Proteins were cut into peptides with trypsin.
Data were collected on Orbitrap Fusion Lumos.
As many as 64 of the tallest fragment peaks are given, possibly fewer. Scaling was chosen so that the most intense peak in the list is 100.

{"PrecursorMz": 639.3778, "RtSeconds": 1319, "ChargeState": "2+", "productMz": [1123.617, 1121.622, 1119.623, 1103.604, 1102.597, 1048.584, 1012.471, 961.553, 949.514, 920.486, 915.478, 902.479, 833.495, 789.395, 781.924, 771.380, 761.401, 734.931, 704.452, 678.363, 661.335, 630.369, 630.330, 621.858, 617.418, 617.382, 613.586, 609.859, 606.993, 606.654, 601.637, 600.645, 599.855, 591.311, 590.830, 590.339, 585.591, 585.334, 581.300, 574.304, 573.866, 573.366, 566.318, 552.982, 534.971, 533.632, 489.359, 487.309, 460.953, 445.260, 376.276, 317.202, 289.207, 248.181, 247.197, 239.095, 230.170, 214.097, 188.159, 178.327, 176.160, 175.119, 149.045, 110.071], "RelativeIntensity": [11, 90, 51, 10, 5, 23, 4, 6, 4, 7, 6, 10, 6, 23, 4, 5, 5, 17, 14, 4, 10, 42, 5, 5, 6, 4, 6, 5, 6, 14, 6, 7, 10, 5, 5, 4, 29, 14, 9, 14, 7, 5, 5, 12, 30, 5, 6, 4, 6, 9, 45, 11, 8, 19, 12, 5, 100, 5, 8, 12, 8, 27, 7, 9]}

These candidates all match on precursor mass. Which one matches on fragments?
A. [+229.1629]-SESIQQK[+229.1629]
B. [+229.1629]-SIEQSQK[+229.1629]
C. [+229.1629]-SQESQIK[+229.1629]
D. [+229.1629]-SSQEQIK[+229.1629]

C, namely [+229.1629]-SQESQIK[+229.1629]. Matched b and y fragment ions: 4 for A, 4 for B, 12 for C and 8 for D.

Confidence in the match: near certain, 99%
Fragment matches: intact tag (230.170) | a1 (289.207) | b1 (317.202) | y1 (376.276) | b2 (445.260) | y2 (489.359) | b3 (574.304) | y3 (617.418) | parent-18^2 (630.369) | b4 (661.335) | y4 (704.452) | a5 (761.401) | b5-18 (771.380) | b5 (789.395) | y5 (833.495) | b6 (902.479) | y6 (961.553)